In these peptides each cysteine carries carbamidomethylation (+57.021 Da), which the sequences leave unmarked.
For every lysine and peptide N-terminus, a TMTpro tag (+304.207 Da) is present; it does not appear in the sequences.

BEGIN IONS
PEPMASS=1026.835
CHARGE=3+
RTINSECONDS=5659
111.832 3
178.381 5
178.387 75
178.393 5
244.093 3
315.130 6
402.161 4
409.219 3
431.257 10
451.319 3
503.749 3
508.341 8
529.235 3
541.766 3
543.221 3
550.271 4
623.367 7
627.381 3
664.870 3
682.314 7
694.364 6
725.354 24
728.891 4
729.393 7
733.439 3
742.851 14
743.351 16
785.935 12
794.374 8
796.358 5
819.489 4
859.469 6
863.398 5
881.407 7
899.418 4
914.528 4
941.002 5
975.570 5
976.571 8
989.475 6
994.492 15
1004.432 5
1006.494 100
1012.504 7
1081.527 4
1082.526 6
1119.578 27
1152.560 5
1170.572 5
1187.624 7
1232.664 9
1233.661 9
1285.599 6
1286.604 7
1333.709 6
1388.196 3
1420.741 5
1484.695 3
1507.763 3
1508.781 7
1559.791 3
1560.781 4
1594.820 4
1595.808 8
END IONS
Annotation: 244.093 is int. DQ; 315.130 is int. ADQ; 402.161 is int. SADQ; 409.219 is y3; 431.257 is b2-98; 503.749 is y9^2; 529.235 is b2; 627.381 is b4-98; 682.314 is y6; 725.354 is b4; 794.374 is b5-18; 796.358 is y7; 881.407 is b6-18; 899.418 is b6; 914.528 is b7-98; 989.475 is y9-17; 994.492 is b7-18; 1006.494 is y9; 1012.504 is b7; 1081.527 is b8-18; 1082.526 is b8-18 M+1; 1119.578 is y10; 1152.560 is b9-18; 1170.572 is b9; 1187.624 is b10-98; 1232.664 is y11; 1233.661 is y11 M+1; 1285.599 is b10; 1286.604 is b10 M+1; 1333.709 is y12; 1420.741 is y13; 1484.695 is b12; 1507.763 is y14; 1560.781 is b14-98; 1594.820 is y15; 1595.808 is y15 M+1
First choice: GS[Phospho]PVSSLSADQASSSTLLPLNSGEFSR (prob. 0.99)
Modified residues: phosphorylation on S2; Bonds covered: 16 of 26; Cleavage: one end was not made by the enzyme

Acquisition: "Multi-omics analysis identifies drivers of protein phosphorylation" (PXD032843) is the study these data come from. Sample species: Mus musculus. The sample: strain: Collaborative Cross strains (mixed in multiplex); material: kidney; treatment: fasted 6 hours; extract: Fe-NTA phosphopeptide enrichment; multiplexed samples: male and female mice of 58 Collaborative Cross strains plus pooled reference. The proteins were cleaved with trypsin. Fragmentation: HCD.